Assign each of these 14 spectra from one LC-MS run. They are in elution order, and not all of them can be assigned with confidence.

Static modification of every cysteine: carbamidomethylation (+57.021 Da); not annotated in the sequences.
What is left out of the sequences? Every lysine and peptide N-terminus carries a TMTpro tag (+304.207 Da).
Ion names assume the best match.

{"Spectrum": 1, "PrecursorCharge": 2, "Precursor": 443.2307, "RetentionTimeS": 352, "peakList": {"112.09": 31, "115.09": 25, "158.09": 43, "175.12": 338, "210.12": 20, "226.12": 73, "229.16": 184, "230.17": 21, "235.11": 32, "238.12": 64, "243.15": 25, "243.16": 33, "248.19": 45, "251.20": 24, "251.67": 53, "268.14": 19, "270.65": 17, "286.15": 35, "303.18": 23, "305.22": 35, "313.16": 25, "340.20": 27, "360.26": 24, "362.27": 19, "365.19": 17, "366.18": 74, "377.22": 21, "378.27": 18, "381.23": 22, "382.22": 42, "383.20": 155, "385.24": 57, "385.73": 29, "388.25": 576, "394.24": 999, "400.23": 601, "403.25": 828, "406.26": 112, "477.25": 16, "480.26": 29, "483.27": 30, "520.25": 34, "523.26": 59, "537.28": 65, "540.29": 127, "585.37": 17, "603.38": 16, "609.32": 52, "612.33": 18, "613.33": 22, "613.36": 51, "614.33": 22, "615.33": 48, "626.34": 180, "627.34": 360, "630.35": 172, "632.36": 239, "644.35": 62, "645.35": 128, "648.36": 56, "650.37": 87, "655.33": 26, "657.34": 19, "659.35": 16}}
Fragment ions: no assignments
Candidate peptides: none found
Precursor neutral mass: 884.447 Da

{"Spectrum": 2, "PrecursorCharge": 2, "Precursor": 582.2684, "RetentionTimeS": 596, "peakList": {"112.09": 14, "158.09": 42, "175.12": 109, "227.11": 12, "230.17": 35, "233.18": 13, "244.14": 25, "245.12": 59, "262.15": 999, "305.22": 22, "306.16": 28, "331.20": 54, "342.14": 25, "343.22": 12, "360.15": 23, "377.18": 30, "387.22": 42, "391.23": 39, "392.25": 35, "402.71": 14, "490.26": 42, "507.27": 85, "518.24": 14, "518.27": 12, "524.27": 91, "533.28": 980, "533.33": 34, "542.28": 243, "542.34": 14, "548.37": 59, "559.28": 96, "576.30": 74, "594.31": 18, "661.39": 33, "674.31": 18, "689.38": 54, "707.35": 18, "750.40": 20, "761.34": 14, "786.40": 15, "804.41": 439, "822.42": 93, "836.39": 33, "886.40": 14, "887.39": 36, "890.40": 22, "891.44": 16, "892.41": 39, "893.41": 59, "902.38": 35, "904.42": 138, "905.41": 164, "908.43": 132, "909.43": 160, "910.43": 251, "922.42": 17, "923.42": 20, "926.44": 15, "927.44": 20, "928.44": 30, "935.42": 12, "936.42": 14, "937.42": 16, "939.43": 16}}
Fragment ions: {"y1 +R": 175.12, "y2 +S": 262.15, "y3 +D": 377.18, "y4 +L": 490.26, "b1 +S": 392.25, "b2 +D": 507.27, "b5 +S[Phospho]LD": 902.38, "y1-NH3": 158.09, "y2-H2O": 244.14, "y2-NH3": 245.12, "y3-NH3": 360.15, "y5-H3PO4": 559.28, "y6-H3PO4": 674.31, "b3-H3PO4": 576.30, "b4-H3PO4": 689.38, "b5-H3PO4": 804.41, "b6-H3PO4": 891.44, "parent-H3PO4++": 533.28, "imm. R-NH3": 112.09, "intact tag": 305.22}
Candidate peptides:
- SDS[Phospho]LDSR | 98%
Precursor neutral mass: 1162.522 Da; Order not shown by the fragments: none

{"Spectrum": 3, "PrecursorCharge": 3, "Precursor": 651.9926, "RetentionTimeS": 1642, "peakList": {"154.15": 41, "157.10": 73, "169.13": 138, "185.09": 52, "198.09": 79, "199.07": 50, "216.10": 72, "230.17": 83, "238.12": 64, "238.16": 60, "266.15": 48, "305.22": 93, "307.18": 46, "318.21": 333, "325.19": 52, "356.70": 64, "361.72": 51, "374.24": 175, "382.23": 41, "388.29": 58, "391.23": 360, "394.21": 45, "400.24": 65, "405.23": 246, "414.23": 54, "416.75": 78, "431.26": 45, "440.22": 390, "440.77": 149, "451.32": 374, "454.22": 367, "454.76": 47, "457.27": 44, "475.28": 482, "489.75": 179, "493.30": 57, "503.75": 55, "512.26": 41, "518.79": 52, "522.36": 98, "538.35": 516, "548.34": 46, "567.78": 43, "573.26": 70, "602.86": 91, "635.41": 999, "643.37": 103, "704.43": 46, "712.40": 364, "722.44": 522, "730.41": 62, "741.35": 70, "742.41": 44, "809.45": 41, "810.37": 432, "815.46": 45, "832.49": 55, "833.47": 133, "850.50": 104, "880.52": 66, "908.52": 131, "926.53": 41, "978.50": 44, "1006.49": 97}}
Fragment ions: {"y1 +K": 451.32, "y2 +S": 538.35, "y3 +P": 635.41, "y3++": 318.21, "y4 +S": 722.44, "y4++": 361.72, "y5 +Q": 850.50, "y6++ +V": 475.28, "b2 +S[Phospho]T": 573.26, "b4 +PA": 741.35, "y4-H2O": 704.43, "y5-H2O": 832.49, "y5-NH3": 833.47, "y5-H2O++": 416.75, "b4-H3PO4": 643.37, "b5-H3PO4": 810.37, "b7-H3PO4": 1006.49, "int(SP-CO)": 157.10, "int(SP)": 185.09, "int(QS-H2O)": 198.09, "int(QS)": 216.10, "int(PVQ)": 325.19, "intact tag": 305.22}
Candidate peptides:
- S[Phospho]TPAS[Phospho]PVQSPSK | 70%
- ST[Phospho]PAS[Phospho]PVQSPSK | 30%
Precursor neutral mass: 1952.956 Da

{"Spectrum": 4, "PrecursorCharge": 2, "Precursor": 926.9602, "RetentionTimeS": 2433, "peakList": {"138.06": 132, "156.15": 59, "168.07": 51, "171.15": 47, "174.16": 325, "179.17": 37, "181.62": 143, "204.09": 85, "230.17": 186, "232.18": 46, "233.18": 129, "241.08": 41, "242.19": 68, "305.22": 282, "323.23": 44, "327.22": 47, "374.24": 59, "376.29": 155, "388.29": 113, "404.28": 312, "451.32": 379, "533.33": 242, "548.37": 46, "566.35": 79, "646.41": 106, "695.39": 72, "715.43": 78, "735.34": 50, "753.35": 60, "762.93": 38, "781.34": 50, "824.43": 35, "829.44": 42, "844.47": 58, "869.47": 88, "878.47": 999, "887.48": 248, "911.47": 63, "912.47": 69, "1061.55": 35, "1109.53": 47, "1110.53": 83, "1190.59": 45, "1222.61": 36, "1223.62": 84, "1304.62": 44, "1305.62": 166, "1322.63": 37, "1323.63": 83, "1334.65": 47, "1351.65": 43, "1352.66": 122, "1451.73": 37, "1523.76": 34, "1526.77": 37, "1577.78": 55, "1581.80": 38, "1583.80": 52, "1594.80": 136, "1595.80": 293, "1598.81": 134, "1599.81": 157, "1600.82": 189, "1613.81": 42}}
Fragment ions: {"y1 +K": 451.32, "y2 +D": 566.35, "y3 +E": 695.39, "y4 +E": 824.43, "y5 +S": 911.47, "b1 +V": 404.28, "b2 +E": 533.33, "b3 +L": 646.41, "y7-H3PO4": 1109.53, "y8-H3PO4": 1222.61, "y9-H3PO4": 1351.65, "b4-H3PO4": 715.43, "b5-H3PO4": 844.47, "b9-H3PO4": 1304.62, "a1": 376.29, "intact tag": 305.22, "y5 iso1": 912.47}
Candidate peptides:
- VELS[Phospho]ESEEDK | 99%
Precursor neutral mass: 1851.906 Da; Order not shown by the fragments: S4-E5

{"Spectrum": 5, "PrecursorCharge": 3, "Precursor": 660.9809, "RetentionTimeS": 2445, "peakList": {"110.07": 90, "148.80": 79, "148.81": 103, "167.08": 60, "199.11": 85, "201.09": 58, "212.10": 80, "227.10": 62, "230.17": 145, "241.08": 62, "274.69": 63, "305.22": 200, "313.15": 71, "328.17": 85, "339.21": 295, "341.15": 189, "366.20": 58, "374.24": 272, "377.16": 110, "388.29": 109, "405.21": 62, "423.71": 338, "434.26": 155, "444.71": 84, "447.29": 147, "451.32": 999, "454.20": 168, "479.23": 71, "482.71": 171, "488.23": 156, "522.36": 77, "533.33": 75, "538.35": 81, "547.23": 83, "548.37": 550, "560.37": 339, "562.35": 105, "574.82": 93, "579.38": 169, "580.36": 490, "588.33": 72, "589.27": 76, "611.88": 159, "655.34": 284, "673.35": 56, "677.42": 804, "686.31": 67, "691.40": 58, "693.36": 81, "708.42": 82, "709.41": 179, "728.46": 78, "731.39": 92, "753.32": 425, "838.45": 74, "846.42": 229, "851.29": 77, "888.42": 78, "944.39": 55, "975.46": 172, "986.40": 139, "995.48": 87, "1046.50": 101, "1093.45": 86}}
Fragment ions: {"y1 +K": 451.32, "y2 +E": 580.36, "y3 +P": 677.42, "y3++": 339.21, "b4": 851.29, "y2-H2O": 562.35, "b4-H3PO4": 753.32, "b8-H3PO4": 1093.45, "int(PGG)": 212.10, "int(PGGE)": 341.15, "intact tag": 305.22}
Candidate peptides:
- S[Phospho]PS[Phospho]DPGGELPEK | 90%
Precursor neutral mass: 1979.921 Da; Order not shown by the fragments: S1-D4, P5-L9

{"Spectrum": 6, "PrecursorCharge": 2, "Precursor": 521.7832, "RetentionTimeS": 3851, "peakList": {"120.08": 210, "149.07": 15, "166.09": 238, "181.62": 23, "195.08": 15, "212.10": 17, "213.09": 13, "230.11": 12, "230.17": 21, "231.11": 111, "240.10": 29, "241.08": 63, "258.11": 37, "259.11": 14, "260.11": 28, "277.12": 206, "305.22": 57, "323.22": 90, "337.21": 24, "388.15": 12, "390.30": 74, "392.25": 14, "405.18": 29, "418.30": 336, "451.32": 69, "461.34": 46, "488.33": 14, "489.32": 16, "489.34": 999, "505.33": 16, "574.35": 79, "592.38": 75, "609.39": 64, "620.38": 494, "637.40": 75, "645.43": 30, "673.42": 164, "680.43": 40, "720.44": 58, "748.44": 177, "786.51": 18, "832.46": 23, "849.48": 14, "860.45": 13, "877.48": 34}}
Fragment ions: no assignments
Candidate peptides: no peptide assigned
Precursor neutral mass: 1041.552 Da

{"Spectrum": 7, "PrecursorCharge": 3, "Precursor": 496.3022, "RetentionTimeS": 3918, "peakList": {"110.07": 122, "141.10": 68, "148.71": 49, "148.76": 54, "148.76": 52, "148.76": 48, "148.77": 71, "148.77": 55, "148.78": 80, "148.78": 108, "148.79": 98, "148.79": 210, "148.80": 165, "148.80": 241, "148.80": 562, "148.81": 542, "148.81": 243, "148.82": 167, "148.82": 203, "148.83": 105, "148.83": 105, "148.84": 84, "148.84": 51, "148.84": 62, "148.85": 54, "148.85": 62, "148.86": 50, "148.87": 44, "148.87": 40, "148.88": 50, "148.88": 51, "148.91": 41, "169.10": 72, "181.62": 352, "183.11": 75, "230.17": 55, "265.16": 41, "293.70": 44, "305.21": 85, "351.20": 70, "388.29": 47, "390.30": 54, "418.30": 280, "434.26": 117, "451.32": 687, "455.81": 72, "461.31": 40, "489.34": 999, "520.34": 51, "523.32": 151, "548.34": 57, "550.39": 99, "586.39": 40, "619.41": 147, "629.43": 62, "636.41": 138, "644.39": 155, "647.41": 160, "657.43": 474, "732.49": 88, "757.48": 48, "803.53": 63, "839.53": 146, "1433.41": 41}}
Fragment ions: {"y1 +K": 451.32, "y2 +V": 550.39, "b1 +L": 418.30, "b2 +A": 489.34, "b3 +P": 586.39, "b4 +A": 657.43, "y3-H3PO4": 619.41, "y4-H3PO4": 732.49, "y5-H3PO4": 803.53, "b6-H3PO4": 839.53, "a1": 390.30, "a4": 629.43, "intact tag": 305.21}
Candidate peptides:
- LAPALS[Phospho]VK | 99%
Precursor neutral mass: 1485.885 Da; Order not shown by the fragments: L5-S6

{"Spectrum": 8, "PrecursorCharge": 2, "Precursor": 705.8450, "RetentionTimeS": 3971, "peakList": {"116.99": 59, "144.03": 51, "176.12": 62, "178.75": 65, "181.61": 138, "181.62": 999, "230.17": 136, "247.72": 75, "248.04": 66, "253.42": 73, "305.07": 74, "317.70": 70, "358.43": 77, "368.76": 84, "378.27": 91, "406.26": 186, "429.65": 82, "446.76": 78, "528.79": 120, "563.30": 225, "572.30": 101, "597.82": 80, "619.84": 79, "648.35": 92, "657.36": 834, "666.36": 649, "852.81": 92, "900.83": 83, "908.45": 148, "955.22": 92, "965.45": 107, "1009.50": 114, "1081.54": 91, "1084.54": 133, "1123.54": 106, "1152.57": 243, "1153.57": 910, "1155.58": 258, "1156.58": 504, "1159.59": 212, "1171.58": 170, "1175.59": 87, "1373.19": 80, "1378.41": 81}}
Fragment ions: no assignments
Candidate peptides: unidentified
Precursor neutral mass: 1409.675 Da

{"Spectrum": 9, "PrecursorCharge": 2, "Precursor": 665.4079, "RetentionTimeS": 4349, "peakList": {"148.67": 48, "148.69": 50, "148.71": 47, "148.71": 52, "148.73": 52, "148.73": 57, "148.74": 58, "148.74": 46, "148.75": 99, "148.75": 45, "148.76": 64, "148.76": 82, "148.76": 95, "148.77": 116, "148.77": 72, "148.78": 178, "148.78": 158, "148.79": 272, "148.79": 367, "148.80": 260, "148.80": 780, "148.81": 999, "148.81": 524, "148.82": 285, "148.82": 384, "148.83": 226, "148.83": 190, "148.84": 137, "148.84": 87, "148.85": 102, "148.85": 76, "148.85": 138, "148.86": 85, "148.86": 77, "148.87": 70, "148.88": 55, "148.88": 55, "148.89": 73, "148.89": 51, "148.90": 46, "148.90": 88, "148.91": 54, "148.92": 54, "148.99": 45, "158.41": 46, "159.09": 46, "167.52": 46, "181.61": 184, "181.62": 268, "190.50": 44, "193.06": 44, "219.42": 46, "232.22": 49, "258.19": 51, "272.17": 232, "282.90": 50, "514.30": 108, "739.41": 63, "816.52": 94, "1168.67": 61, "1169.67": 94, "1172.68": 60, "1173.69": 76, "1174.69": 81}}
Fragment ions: no assignments
Candidate peptides: none found
Precursor neutral mass: 1328.801 Da

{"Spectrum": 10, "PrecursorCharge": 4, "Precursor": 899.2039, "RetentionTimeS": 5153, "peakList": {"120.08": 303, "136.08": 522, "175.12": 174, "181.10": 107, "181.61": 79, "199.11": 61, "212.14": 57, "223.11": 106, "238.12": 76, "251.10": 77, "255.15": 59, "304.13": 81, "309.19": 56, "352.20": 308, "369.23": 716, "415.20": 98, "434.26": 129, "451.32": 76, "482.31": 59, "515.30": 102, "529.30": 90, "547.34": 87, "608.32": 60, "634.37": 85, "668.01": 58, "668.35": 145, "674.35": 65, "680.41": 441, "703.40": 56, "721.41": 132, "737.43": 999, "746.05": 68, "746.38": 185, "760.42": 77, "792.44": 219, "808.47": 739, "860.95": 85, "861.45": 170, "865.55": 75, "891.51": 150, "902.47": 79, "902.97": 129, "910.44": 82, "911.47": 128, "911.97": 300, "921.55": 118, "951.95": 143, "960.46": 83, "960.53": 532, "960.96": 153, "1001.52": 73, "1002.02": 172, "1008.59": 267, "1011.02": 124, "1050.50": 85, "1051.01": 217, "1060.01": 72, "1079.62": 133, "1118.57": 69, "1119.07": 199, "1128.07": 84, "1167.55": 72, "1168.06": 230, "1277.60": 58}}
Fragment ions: {"y1 +R": 175.12, "y3 +PP": 369.23, "y4 +I": 482.31, "y6 +PT": 680.41, "y7 +G": 737.43, "y8 +A": 808.47, "y9 +L": 921.55, "y10 +S": 1008.59, "y11 +A": 1079.62, "b1 +E": 434.26, "b2 +L": 547.34, "b3 +S": 634.37, "b4 +S": 721.41, "b5 +A": 792.44, "b6 +V": 891.51, "b15++": 960.46, "y2-NH3": 255.15, "y3-NH3": 352.20, "b4-H2O": 703.40, "b7-H3PO4": 960.53, "b14-H3PO4++": 860.95, "b15-H3PO4++": 911.47, "b15-NH3++": 951.95, "b17-H2O++": 1050.50, "b17-NH3++": 1051.01, "b19-H2O++": 1167.55, "b19-NH3++": 1168.06, "int(TP-H2O)": 181.10, "int(TP)": 199.11, "int(SY-CO)": 223.11, "int(SY)": 251.10, "imm. F": 120.08, "imm. Y": 136.08, "b14-H3PO4++ iso1": 861.45, "b15++ iso1": 960.96}
Candidate peptides:
- ELSSAVS[Phospho]PPNLHSDTPTFSYASLAGPTIPPR | 98%
Precursor neutral mass: 3592.786 Da; Order not shown by the fragments: S7-T15, P16-Y20, P26-T27

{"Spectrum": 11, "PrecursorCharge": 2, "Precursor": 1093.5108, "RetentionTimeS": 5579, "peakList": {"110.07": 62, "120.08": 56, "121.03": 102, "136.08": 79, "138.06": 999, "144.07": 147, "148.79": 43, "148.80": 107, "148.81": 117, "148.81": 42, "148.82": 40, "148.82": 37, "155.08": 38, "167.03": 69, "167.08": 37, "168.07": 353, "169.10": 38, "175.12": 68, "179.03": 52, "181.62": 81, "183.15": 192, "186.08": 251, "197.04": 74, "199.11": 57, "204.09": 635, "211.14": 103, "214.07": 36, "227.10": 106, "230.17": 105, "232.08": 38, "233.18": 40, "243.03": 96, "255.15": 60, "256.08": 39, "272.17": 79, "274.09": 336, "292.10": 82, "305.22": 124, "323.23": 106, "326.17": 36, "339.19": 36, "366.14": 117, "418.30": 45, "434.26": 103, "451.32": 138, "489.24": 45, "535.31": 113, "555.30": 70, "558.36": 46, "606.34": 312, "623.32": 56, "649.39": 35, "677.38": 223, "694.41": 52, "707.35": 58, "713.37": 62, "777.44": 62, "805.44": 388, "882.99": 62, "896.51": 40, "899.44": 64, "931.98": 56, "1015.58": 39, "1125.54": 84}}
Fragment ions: no assignments
Candidate peptides: no peptide assigned
Precursor neutral mass: 2185.007 Da

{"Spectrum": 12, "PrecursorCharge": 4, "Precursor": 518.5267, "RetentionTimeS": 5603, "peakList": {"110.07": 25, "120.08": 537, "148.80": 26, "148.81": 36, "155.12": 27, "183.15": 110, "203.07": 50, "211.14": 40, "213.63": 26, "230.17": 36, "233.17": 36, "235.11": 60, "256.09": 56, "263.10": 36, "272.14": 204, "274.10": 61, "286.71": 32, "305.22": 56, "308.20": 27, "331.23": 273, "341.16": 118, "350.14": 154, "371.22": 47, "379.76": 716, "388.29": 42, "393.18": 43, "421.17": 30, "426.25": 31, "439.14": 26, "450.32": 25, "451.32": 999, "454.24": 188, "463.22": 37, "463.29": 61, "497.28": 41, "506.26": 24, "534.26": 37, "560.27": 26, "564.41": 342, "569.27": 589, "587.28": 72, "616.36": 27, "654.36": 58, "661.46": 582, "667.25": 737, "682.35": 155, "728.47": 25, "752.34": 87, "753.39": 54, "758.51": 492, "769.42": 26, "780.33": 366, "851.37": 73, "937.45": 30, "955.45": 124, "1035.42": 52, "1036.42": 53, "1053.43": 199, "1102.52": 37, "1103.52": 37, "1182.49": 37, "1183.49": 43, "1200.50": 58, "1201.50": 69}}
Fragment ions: no assignments
Candidate peptides: none found
Precursor neutral mass: 2070.078 Da

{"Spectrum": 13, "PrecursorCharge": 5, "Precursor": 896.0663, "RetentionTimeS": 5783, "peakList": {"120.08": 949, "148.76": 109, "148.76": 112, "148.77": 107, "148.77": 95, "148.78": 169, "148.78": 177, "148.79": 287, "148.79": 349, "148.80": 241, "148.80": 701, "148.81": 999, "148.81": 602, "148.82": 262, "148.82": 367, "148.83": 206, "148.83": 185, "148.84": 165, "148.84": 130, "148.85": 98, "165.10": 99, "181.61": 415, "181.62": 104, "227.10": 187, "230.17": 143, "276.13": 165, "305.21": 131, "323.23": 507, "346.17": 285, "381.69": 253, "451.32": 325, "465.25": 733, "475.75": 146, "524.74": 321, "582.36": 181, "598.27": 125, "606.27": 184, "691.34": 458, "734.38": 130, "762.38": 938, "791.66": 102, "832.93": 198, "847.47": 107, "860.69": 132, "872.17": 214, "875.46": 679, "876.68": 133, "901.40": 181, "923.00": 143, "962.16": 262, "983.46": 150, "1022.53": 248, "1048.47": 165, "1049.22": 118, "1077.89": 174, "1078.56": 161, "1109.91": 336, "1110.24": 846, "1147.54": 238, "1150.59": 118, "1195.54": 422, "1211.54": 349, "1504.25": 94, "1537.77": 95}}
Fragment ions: no assignments
Candidate peptides: unknown
Precursor neutral mass: 4475.295 Da

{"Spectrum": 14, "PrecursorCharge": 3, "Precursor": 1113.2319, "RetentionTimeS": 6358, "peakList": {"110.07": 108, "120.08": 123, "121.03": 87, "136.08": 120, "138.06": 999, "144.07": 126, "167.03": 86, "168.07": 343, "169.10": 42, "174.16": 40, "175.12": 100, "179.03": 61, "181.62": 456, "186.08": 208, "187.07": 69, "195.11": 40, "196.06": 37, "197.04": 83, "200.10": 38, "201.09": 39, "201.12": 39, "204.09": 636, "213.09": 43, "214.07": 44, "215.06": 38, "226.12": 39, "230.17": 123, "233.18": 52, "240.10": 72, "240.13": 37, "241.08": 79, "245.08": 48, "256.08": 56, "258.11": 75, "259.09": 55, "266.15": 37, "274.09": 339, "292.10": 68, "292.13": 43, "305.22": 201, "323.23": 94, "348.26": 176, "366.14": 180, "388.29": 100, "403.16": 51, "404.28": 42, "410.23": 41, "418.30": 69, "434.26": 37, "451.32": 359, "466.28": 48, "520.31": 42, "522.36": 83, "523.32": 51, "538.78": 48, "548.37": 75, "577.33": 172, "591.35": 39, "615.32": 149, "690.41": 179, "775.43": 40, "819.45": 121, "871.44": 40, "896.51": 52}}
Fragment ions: no assignments
Candidate peptides: not identified
Precursor neutral mass: 3336.674 Da

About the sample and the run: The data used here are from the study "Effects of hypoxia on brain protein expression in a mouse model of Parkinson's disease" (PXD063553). The sample was obtained from Mus musculus. The study tests whether chronic continuous hypoxia (11% oxygen) prevents neurodegeneration in a mouse Parkinson's disease model made by intrastriatal injection of alpha-synuclein preformed fibrils, with alpha-synuclein monomer as the control. Substantia nigra proteomes and phosphoproteomes from four groups (monomer or fibril injection, each under normoxia or hypoxia) were quantified by TMTpro multiplexing. Substantia nigra lysed in urea/SDS EPPS buffer, reduced, alkylated, SP3 cleanup, Lys-C/trypsin digestion, TMTpro labelling and pooling; Fe-NTA phosphopeptide enrichment, flow-through for total proteome with basic reversed-phase fractionation; Orbitrap Fusion Lumos/Eclipse LC-MS/MS. Sample details: strain: C57BL/6J; material: substantia nigra; extract: phosphopeptide enrichment (Fe-NTA); method: TMTpro multiplex, Orbitrap LC-MS/MS; mixed conditions: alpha-synuclein monomer or preformed fibril injection, normoxia (21% oxygen) or hypoxia (11% oxygen). Enzyme: trypsin. For these spectra the fragmentation method was HCD.